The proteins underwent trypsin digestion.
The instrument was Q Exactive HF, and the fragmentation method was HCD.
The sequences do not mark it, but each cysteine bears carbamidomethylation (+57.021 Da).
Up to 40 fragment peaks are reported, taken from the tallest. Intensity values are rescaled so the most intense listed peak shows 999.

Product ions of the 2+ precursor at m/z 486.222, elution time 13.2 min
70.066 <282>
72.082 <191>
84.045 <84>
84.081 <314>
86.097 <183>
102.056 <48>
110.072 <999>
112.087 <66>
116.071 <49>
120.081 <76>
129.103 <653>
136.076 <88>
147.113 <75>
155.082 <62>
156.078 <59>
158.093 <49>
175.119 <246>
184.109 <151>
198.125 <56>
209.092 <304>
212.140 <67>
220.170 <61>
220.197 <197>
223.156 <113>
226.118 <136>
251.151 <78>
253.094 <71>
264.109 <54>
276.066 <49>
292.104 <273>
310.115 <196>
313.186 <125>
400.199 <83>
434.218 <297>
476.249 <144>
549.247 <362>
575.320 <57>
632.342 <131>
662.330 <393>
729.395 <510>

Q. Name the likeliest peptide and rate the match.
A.
1) GDHLDCVR - almost certain, 99%

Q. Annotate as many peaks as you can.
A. 110.072 imm. H | 662.330 y(5) | 549.247 y(4) | 434.218 y(3) | 292.104 b(3)-H2O | 175.119 y(1) | 310.115 b(3) | 72.082 imm. V | 86.097 imm. L/I | 223.156 internal-HL-CO | 400.199 y(6)++ | 251.151 internal-HL | 253.094 internal-DH | 112.087 imm. R-NH3 | 276.066 internal-DC | 158.093 y(1)-NH3

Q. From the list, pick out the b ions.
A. b3.

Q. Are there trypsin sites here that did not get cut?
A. It has none.